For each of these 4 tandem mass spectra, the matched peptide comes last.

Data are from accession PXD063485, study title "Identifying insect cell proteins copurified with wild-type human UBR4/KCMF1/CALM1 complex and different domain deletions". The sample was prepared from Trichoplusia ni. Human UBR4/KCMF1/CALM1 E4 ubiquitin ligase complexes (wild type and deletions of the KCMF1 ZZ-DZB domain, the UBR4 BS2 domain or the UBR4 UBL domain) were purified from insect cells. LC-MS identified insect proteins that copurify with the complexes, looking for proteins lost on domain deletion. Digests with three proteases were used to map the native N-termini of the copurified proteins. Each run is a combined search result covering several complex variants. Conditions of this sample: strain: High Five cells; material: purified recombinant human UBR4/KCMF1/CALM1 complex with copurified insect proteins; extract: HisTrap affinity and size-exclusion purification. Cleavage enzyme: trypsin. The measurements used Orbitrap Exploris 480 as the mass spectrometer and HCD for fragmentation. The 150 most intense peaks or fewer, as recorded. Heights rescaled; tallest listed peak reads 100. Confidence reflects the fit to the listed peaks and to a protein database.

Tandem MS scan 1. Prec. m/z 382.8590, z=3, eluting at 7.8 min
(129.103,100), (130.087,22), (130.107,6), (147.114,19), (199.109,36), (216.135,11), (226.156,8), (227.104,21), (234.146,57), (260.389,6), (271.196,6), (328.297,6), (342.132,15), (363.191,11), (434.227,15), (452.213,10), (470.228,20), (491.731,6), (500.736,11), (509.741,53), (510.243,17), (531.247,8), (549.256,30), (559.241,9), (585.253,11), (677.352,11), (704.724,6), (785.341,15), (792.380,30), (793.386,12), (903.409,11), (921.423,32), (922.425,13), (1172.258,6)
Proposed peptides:
1) KPEDKDAESK [almost certain, 99%]
Molecular formula: C47H79N13O20
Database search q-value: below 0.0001
Species: Trichoplusia ni
Precursor neutral mass: 1145.555 Da
Ions assigned: 129.103 -> y1-H2O+ | 234.146 -> y2+ | 509.741 -> y9++ | 921.423 -> y8+ | 549.256 -> y5+ | 792.380 -> y7+ | 130.087 -> y1-NH3+ | 227.104 -> b4-NH3++ | 470.228 -> b4+ | 147.114 -> y1+ | 510.243 -> y9++ iso1 | 434.227 -> y4+ | 342.132 -> int(PED) | 922.425 -> y8+ iso1 | 793.386 -> y7+ iso1 | 363.191 -> y3+ | 216.135 -> y2-H2O+ | 677.352 -> y6+ | 500.736 -> b9++ | 585.253 -> int(PEDKD) | 903.409 -> y8-H2O+ | 452.213 -> b4-H2O+ | 531.247 -> y5-H2O+ | 226.156 -> b2+ | 130.107 -> y1-H2O+ iso1 | 491.731 -> b9-H2O++

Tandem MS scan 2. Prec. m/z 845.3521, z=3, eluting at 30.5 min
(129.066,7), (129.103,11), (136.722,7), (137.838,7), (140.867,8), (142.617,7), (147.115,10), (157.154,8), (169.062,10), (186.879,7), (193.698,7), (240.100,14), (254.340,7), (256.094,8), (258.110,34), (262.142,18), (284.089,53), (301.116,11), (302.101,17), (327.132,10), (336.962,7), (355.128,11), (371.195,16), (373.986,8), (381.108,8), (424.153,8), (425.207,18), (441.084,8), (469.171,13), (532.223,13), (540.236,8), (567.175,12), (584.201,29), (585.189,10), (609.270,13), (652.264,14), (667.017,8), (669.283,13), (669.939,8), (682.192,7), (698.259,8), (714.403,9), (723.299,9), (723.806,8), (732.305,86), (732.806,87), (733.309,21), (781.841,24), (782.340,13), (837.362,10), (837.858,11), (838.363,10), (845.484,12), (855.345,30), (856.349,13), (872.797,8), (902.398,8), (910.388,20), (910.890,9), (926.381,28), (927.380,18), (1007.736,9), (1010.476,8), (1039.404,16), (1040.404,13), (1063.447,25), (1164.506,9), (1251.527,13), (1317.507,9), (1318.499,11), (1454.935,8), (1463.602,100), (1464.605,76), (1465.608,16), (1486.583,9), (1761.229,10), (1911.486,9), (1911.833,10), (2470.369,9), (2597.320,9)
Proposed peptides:
1) EGDANDIEQVPDSTHAGEEDYDK [almost certain, 99%]
Molecular formula: C103H152N28O47
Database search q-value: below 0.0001
Species: Trichoplusia ni
Precursor neutral mass: 2533.034 Da
Ions assigned: 1463.602 -> y13+ | 732.806 -> y13++ iso1 | 732.305 -> y13++ | 1464.605 -> y13+ iso1 | 284.089 -> b3-H2O+ | 258.110 -> int(EQ) | 855.345 -> y7+ | 584.201 -> b6-H2O+ | 926.381 -> y8+ | 1063.447 -> y9+ | 781.841 -> y14++ | 733.309 -> y13++ iso2 | 910.388 -> y16++ | 262.142 -> y2+ | 927.380 -> y8+ iso1 | 425.207 -> y3+ | 302.101 -> b3+ | 1465.608 -> y13+ iso2 | 371.195 -> int(IEQ) | 240.100 -> int(EQ-H2O) | 609.270 -> int(PDSTHA) | 469.171 -> b5-H2O+ | 782.340 -> y14++ iso1 | 856.349 -> y7+ iso1 | 669.283 -> y5+ | 532.223 -> y9++ | 1251.527 -> y11+ | 301.116 -> int(DAN) | 129.103 -> y1-H2O+ | 837.858 -> y15-NH3++ iso1 | 355.128 -> b4-H2O+ | 837.362 -> y15-NH3++ | 147.115 -> y1+ | 585.189 -> b6-NH3+ | 169.062 -> b2-H2O+ | 838.363 -> y15-NH3++ iso2 | 723.299 -> y13-H2O++ | 910.890 -> y16++ iso1 | 540.236 -> y4+ | 723.806 -> y13-H2O++ iso1 | 129.066 -> int(AG)

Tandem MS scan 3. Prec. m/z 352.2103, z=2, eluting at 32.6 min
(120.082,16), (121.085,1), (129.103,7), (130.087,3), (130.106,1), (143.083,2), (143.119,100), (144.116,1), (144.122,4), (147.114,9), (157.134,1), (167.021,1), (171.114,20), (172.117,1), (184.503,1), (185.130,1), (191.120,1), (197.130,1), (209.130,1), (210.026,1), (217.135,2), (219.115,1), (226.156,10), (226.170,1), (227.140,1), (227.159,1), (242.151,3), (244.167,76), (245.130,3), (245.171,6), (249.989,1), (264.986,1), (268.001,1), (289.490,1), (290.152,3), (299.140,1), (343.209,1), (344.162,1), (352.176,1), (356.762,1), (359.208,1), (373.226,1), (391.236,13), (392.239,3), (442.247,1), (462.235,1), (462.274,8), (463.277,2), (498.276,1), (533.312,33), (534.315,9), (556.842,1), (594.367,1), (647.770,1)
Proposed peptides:
1) GLAAFPK [almost certain, 99%]
Molecular formula: C34H54N8O8
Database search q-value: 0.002
Species: Trichoplusia ni
Precursor neutral mass: 702.406 Da
Ions assigned: 143.119 -> a2+ | 244.167 -> y2+ | 533.312 -> y5+ | 171.114 -> b2+ | 120.082 -> immonium F | 391.236 -> y3+ | 226.156 -> y2-H2O+ | 147.114 -> y1+ | 534.315 -> y5+ iso1 | 462.274 -> y4+ | 129.103 -> y1-H2O+ | 245.171 -> y2+ iso1 | 144.122 -> a2+ iso1 | 290.152 -> int(AAF) | 130.087 -> y1-NH3+ | 245.130 -> int(FP) | 392.239 -> y3+ iso1 | 242.151 -> b3+ | 143.083 -> int(AA) | 463.277 -> y4+ iso1 | 217.135 -> int(FP-CO) | 157.134 -> int(LA-CO) | 172.117 -> b2+ iso1 | 227.140 -> y2-NH3+ | 121.085 -> immonium F iso1 | 191.120 -> int(AF-CO) | 227.159 -> y2-H2O+ iso1 | 373.226 -> y3-H2O+ | 130.106 -> y1-H2O+ iso1 | 442.247 -> b5-H2O+ | 185.130 -> int(LA) | 219.115 -> int(AF) | 343.209 -> precursor-H2O++

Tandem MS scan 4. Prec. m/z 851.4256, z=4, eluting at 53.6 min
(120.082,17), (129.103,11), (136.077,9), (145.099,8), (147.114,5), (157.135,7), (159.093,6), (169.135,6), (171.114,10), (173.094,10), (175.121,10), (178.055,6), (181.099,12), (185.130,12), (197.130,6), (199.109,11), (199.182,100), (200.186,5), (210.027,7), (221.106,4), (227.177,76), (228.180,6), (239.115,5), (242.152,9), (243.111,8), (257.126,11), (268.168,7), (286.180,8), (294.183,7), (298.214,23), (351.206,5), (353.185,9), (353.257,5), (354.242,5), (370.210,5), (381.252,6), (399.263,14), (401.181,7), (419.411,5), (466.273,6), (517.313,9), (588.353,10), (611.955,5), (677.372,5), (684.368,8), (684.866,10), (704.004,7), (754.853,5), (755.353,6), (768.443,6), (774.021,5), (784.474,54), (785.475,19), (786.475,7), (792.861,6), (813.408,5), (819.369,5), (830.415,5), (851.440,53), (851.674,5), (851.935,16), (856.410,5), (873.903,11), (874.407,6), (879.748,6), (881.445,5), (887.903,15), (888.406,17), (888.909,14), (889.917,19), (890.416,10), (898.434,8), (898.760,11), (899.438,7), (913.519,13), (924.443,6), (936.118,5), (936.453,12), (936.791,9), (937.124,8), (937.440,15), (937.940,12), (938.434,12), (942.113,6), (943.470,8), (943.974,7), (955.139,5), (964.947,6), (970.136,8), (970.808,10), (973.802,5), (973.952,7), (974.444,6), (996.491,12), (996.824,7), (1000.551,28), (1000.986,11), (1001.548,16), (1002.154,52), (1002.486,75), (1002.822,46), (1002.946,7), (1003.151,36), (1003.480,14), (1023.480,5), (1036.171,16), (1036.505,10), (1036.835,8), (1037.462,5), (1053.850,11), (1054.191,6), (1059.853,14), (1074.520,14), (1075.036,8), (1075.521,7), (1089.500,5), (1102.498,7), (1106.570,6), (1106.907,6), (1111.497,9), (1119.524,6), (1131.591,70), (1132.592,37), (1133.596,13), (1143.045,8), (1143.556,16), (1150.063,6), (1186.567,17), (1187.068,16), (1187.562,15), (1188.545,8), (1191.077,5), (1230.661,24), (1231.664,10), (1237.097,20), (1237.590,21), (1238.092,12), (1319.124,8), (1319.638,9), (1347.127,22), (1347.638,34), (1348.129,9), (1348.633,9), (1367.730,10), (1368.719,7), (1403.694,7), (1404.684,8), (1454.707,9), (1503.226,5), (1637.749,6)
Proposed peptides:
1) LLATPTLGYTSHFDNFQEHVMSEPVAGVVSR [almost certain, 99%]
Molecular formula: C152H232N40O47S
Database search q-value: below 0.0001
Species: Trichoplusia ni
Precursor neutral mass: 3401.673 Da
Ions assigned: 199.182 -> a2+ | 227.177 -> b2+ | 1002.486 -> y27+++ iso1 | 1131.591 -> y11+ | 784.474 -> y8+ | 1002.154 -> y27+++ | 1002.822 -> y27+++ iso2 | 1132.592 -> y11+ iso1 | 1003.151 -> y27+++ iso3 | 1347.638 -> y24++ iso1 | 1000.551 -> y10+ | 1230.661 -> y12+ | 298.214 -> b3+ | 1347.127 -> y24++ | 1237.590 -> y22++ iso1 | 1237.097 -> y22++ | 785.475 -> y8+ iso1 | 120.082 -> immonium F | 1186.567 -> y21++ | 1001.548 -> y10+ iso1 | 1143.556 -> y20++ iso1 | 1187.068 -> y21++ iso1 | 1187.562 -> y21++ iso2 | 1074.520 -> y19++ | 399.263 -> b4+ | 913.519 -> y9+ | 1133.596 -> y11+ iso2 | 1238.092 -> y22++ iso2 | 185.130 -> int(LA) | 936.453 -> y25+++ iso1 | 181.099 -> int(TP-H2O) | 199.109 -> int(TP) | 1000.986 -> y18++ | 175.121 -> y1+ | 1231.664 -> y12+ iso1 | 171.114 -> int(LG) | 1367.730 -> y13+ | 173.094 -> int(AT) | 588.353 -> y6+ | 684.866 -> y13++ iso1 | 936.791 -> y25+++ iso2 | 136.077 -> immonium Y | 517.313 -> y5+ | 1348.633 -> y24++ iso3 | 1348.129 -> y24++ iso2 | 898.434 -> y24+++ | 1143.045 -> y20++ | 145.099 -> int(AT-CO) | 937.124 -> y25+++ iso3 | 286.180 -> int(LAT) | 684.368 -> y13++ | 943.470 -> y17++ | 268.168 -> int(PVA) | 157.135 -> int(LA-CO) | 786.475 -> y8+ iso2 | 943.974 -> y17++ iso1 | 381.252 -> b4-H2O+ | 228.180 -> b2+ iso1 | 169.135 -> int(PV-CO) | 197.130 -> int(PV) | 936.118 -> y25+++ | 881.445 -> b16-NH3++ | 200.186 -> a2+ iso1